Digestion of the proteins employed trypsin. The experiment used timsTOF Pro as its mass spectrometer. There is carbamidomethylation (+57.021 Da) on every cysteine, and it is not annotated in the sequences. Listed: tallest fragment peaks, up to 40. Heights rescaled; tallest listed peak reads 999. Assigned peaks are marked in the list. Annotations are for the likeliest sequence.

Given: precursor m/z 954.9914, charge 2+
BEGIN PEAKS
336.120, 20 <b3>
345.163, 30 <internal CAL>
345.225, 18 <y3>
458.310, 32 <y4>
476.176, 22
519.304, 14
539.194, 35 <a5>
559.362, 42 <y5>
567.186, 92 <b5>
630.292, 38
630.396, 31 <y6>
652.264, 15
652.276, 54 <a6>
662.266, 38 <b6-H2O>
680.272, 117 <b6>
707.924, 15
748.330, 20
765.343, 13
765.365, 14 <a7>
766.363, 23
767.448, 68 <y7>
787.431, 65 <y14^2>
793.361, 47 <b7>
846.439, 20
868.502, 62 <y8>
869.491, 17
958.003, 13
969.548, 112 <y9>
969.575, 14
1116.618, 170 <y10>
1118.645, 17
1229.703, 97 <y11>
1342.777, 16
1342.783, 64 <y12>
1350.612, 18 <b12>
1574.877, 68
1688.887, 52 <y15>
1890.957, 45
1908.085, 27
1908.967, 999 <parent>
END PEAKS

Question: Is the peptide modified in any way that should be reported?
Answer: Nope.

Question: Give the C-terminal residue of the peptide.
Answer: Arginine, symbol R.

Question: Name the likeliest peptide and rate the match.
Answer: GYDCALIFTTHATLLGR - firm, 99%

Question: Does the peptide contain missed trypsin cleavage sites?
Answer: The peptide contains none.

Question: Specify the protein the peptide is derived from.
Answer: Glycogen [starch] synthase (EDS130_LOCUS7501, A0A813WA29, Adineta ricciae), residues 206 to 222; it is shared, with other genes numbering 7.